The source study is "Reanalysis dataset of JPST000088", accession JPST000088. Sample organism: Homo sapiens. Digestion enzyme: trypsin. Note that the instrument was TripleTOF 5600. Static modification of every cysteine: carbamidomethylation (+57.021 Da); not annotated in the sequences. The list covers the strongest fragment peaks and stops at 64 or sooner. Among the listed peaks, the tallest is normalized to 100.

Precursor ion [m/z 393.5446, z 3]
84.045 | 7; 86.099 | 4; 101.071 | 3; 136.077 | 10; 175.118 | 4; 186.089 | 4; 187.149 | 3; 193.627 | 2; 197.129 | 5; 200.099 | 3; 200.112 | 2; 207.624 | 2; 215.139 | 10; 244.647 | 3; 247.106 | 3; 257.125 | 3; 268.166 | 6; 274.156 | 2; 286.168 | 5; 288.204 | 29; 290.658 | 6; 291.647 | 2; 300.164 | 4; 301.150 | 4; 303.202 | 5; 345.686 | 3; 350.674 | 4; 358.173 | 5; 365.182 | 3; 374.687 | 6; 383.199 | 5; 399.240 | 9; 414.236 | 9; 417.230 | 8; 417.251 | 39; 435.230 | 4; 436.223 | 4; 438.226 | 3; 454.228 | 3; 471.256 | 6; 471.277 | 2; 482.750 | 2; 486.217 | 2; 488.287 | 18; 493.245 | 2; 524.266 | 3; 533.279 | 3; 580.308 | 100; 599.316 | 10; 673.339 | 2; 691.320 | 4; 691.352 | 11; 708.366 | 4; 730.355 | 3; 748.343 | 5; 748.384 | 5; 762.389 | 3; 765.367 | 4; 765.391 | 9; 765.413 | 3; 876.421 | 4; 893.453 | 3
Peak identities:
580.308  y4
417.251  y3
288.204  y2
691.352  y5-NH3
599.316  b6
136.077  immonium Y
215.139  b2
765.391  y6
399.240  y3-H2O
414.236  b4
84.045  immonium E-H2O
471.256  b5
374.687  y6-NH3^2+
268.166  b3-H2O
290.658  y4^2+
358.173  int. TAQG
197.129  b2-H2O
383.199  y6^2+
175.118  y1
301.150  int. TAQ
86.099  immonium L/I
708.366  y5
186.089  int. QG
876.421  y7-NH3
345.686  y5-H2O^2+
762.389  b7
524.266  y9-H2O^2+
257.125  int. AQG
101.071  immonium Q
533.279  y9^2+
893.453  y7
454.228  b5-NH3
438.226  y7-H2O^2+
482.750  y8^2+
Best match: ITAQGQYELR, probability 99%
Precursor mass error: +2.4 ppm; Share of listed intensity explained: 75%; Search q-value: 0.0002; Organism: Homo sapiens; Stretches of unproven order: none